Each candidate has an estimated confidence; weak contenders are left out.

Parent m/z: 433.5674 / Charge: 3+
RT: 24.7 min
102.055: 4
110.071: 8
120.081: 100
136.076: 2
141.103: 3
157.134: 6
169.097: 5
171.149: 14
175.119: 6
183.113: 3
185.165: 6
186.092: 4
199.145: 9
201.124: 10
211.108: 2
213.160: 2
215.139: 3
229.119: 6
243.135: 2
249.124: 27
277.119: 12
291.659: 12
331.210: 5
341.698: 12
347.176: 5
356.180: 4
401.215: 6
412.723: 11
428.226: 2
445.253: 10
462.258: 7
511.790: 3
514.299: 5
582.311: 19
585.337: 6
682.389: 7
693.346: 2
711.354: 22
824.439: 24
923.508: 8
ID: FEVVLEHNGVR
Assignment confidence: very high, 99%
Alternative assignments: none found
Calculated mass: 1297.6779 Da; Matched intensity: 86%; Backbone bonds with an ion: 8 of 10; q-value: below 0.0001
Peaks accounted for:
y1: 175.12
y3: 331.21
y4: 445.25
y5: 582.31
y5^2+: 291.66
y6: 711.35
y6^2+: 356.18
y7: 824.44
y7^2+: 412.72
y8: 923.51
y8^2+: 462.26
y9^2+: 511.79
b2: 277.12
y4-17: 428.23
y6-18: 693.35
y6-18^2+: 347.18
a2: 249.12
int VV-28: 171.15
int VL-28: 185.17
int VV: 199.15
int EV-28: 201.12
int EV-18: 211.11
int VL: 213.16
int LE-28: 215.14
int EV: 229.12
int LE: 243.14
imm(E): 102.06
imm(H): 110.07
imm(F): 120.08

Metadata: The protein sample was treated with trypsin for digestion. MS2 fragmentation method: HCD.